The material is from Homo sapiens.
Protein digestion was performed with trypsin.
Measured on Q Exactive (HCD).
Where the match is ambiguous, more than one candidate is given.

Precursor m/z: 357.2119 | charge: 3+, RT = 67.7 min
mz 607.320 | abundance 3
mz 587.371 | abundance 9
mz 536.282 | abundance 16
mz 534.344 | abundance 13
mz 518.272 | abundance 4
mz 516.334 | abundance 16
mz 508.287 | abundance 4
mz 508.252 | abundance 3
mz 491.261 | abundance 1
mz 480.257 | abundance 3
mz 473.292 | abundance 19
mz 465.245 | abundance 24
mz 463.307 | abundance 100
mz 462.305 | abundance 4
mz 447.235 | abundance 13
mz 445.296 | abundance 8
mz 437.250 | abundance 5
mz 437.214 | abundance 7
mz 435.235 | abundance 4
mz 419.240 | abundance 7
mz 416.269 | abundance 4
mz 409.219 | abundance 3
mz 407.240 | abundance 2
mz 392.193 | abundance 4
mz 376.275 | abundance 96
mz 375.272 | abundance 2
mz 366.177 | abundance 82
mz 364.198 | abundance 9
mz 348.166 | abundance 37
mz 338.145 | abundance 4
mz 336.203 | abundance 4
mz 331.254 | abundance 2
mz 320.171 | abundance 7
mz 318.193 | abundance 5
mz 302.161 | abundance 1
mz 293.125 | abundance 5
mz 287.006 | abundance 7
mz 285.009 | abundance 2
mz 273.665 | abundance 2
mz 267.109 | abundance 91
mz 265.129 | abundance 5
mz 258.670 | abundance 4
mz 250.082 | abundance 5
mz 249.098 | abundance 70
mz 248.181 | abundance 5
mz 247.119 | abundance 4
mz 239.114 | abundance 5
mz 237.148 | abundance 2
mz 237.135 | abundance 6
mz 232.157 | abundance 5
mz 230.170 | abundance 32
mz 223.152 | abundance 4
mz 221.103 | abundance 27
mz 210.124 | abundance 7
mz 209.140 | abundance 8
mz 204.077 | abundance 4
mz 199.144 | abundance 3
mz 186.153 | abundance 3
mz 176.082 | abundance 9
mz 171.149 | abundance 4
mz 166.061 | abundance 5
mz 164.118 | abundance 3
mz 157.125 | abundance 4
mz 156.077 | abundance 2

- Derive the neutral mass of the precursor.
  Neutral mass: 1068.614 Da; formula: (m/z − 1.00728) × 3.

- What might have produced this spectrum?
  EHVVAASK[+229.1629] 0.99

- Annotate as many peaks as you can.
  VV-CO internal	171.15
VV internal	199.14
HV-CO internal	209.14
y(2)-H2O++	223.15
whole tag	230.17
y(2)++	232.16
HV internal	237.14
a(2)	239.11
b(2)-H2O	249.10
y(3)-H2O++	258.67
b(2)	267.11
HVV internal	336.20
b(3)-H2O	348.17
b(3)	366.18
y(1)	376.28
HVVA internal	407.24
a(4)	437.25
y(2)-H2O	445.30
b(4)-H2O	447.24
y(2)	463.31
b(4)	465.25
a(5)	508.29
y(3)-H2O	516.33
b(5)-H2O	518.27
y(3)	534.34
b(5)	536.28
y(4)-H2O	587.37
b(6)	607.32